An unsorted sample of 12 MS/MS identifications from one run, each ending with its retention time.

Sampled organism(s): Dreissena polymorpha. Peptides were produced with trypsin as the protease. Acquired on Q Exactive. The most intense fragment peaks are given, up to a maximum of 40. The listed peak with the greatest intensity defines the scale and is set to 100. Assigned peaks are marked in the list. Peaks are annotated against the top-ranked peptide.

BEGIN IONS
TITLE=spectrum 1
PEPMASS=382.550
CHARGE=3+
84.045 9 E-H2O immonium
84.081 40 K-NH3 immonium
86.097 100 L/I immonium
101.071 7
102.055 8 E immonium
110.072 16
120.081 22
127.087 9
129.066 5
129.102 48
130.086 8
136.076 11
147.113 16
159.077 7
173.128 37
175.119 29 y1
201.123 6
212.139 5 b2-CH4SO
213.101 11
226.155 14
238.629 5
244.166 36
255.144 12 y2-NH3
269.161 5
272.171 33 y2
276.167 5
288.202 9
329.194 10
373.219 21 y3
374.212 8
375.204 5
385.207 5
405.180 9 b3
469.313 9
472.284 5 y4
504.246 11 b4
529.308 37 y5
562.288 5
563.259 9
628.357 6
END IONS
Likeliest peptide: M[+15.9949]KEVLGVTPR
Conf.: 0.99
tR = 26.8 min

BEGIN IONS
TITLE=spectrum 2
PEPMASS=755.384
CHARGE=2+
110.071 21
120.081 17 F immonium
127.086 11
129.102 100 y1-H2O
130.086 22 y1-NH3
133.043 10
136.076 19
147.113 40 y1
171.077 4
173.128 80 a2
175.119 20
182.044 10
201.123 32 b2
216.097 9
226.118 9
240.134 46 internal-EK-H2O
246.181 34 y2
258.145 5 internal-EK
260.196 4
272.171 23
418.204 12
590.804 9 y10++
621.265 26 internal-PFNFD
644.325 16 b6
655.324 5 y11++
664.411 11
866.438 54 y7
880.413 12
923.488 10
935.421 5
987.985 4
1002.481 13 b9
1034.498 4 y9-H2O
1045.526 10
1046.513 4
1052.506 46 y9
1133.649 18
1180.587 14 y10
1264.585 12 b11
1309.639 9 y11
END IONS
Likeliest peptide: SIEKGEPFNFDVK
Conf.: 0.99
tR = 51.8 min

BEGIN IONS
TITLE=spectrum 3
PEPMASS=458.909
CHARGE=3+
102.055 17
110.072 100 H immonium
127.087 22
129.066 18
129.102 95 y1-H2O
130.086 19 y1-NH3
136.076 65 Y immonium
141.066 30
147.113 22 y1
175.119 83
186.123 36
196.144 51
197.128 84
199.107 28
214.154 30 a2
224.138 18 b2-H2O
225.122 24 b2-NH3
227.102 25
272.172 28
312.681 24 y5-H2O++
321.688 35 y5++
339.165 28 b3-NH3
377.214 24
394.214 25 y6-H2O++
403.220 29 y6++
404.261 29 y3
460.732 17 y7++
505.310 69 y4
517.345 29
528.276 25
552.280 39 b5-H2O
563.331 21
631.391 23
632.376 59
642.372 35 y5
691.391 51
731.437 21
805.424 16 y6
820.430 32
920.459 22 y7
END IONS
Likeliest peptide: QLNVDYHTTRK
Conf.: 0.99
tR = 20.0 min

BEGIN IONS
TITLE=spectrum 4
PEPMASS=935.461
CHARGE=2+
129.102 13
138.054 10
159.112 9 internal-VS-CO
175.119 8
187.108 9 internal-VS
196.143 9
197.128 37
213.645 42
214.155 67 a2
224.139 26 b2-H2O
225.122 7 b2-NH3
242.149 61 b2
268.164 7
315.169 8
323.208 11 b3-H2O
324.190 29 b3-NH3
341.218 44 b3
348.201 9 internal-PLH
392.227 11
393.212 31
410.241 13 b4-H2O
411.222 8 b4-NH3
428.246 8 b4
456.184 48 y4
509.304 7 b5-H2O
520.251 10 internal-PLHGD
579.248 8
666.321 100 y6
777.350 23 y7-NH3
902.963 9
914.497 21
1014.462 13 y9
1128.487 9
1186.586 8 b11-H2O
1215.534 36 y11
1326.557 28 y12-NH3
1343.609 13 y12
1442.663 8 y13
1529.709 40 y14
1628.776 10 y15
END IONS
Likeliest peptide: QLVSVQSNGYQPLHGDQ
Conf.: 0.99
tR = 50.5 min

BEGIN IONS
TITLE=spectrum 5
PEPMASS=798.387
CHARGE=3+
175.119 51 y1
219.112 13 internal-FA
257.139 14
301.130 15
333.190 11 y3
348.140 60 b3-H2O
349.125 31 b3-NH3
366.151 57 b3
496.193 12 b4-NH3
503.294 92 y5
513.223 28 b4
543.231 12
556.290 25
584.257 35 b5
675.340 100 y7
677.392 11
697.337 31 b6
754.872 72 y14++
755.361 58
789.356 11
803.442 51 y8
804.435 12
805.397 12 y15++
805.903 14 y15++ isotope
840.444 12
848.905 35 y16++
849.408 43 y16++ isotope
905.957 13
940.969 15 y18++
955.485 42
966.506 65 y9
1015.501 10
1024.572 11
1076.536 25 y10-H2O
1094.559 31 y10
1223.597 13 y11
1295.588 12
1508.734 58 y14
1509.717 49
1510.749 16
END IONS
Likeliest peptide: NNHFAISTPSTEQYKGDGIASR
Conf.: 0.99
tR = 41.5 min

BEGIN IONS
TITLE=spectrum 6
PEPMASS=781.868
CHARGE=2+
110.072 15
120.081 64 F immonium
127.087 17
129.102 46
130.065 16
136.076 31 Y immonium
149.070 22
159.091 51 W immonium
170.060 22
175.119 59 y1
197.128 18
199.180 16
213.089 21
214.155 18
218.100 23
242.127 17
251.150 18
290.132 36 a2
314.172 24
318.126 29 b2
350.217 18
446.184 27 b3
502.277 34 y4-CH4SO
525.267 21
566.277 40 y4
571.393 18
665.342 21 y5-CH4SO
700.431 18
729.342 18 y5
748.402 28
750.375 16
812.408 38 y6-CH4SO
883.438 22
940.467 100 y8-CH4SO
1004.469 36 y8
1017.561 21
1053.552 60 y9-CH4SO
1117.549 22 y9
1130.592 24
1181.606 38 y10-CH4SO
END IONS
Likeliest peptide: WMQLGAFYPFM[+15.9949]R
Conf.: 0.99
tR = 81.5 min

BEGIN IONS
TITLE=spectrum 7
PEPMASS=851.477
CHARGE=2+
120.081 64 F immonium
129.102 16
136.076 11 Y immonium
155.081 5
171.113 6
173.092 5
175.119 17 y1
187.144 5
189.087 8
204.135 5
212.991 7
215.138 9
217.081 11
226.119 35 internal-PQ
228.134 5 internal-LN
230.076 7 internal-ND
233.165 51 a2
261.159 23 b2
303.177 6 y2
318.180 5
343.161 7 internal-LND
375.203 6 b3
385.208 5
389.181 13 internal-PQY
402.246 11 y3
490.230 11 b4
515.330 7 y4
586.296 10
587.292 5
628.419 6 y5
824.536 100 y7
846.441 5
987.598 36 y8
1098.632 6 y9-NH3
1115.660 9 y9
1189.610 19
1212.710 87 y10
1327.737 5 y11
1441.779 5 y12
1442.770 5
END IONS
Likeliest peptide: FLNDPQYPVLLVQR
Conf.: 0.90
tR = 76.3 min

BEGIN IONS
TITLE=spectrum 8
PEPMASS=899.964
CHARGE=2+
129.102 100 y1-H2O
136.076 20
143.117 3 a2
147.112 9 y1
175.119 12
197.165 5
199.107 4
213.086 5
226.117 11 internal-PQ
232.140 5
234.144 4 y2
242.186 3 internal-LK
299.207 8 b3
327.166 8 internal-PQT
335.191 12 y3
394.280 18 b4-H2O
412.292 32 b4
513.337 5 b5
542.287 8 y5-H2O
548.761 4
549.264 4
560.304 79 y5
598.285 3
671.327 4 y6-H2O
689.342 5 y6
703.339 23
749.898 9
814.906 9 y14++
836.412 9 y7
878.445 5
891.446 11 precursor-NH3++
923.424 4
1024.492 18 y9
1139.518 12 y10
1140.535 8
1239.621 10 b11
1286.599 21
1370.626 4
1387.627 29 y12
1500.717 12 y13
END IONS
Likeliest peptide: GLKLTFDTSFEPQTSK
Conf.: 0.99
tR = 62.6 min

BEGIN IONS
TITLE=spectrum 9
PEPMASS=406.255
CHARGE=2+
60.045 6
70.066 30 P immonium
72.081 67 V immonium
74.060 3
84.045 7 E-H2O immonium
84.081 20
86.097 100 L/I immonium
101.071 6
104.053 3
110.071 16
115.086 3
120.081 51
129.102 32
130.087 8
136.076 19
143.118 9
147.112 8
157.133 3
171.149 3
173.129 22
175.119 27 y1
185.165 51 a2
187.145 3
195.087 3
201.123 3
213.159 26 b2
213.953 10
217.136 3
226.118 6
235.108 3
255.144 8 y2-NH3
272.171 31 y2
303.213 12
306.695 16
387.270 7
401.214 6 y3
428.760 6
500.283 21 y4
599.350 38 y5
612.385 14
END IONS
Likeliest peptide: VLVVEPR
Conf.: 0.99
tR = 36.5 min

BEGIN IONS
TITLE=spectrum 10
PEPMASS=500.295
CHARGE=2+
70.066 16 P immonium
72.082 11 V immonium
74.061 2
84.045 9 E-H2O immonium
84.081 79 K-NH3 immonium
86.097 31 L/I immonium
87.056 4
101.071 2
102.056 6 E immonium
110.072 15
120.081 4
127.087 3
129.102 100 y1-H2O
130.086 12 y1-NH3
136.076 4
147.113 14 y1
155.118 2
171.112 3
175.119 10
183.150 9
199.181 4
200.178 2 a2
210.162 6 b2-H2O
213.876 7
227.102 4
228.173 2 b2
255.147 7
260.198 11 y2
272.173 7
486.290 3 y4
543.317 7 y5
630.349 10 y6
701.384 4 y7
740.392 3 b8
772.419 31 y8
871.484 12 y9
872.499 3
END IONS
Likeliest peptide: KVAASGPELK
Conf.: 0.99
tR = 17.3 min

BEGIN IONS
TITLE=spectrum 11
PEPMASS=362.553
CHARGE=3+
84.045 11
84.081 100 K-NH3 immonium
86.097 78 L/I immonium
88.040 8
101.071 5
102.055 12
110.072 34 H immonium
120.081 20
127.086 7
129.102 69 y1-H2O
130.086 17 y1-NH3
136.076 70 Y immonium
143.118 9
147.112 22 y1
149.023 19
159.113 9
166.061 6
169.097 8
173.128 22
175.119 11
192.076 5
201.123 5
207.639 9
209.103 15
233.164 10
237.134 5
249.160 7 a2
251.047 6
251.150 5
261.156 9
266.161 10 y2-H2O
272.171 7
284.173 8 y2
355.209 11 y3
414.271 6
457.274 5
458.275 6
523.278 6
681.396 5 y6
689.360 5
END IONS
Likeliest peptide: YLKNVIAHK
Conf.: 0.99
tR = 19.1 min

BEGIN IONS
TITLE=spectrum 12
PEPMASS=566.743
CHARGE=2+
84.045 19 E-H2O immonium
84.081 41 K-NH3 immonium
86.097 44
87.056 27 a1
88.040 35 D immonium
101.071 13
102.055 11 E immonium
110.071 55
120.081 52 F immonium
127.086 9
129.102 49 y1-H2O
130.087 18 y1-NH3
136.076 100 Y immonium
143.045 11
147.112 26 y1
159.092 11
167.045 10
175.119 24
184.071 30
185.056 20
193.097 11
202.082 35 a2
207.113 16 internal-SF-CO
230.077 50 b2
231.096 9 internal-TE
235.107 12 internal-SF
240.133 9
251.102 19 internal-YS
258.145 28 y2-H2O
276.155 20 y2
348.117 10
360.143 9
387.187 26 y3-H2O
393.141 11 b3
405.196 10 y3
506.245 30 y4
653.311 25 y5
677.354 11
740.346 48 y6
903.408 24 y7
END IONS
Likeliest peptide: NDYSFTEEK
Conf.: 0.99
tR = 34.7 min